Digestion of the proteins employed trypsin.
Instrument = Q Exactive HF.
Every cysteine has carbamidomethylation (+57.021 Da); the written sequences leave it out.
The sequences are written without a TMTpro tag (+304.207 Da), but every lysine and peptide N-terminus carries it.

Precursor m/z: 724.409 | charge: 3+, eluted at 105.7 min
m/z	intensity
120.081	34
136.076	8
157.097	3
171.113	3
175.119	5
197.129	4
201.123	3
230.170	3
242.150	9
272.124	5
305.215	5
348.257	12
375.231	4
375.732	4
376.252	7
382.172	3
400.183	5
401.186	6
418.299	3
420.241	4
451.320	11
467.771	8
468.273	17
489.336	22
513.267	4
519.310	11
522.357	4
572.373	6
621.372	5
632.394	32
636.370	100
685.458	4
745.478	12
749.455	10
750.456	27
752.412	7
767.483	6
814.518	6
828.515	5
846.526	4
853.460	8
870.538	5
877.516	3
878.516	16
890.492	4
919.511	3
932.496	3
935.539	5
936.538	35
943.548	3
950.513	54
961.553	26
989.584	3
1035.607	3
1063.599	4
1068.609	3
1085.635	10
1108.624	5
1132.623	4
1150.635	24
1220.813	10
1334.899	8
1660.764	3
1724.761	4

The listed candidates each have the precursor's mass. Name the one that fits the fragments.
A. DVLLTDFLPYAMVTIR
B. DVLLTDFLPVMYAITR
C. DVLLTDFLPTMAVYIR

It is C, DVLLTDFLPTMAVYIR.

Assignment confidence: 99%
Assigned peaks: y1 175.119, y5 621.372, y6 752.412, y7 853.460, y8 950.513, y9 1063.599, b1 420.241, b2 519.310, b3 632.394, b4 745.478, b5 846.526, b6 961.553, b7 1108.624, y8-H2O 932.496, b5-H2O 828.515, b6-H2O 943.548, int(PTMA) 401.186, imm(F) 120.081, imm(Y) 136.076, tag ion 305.215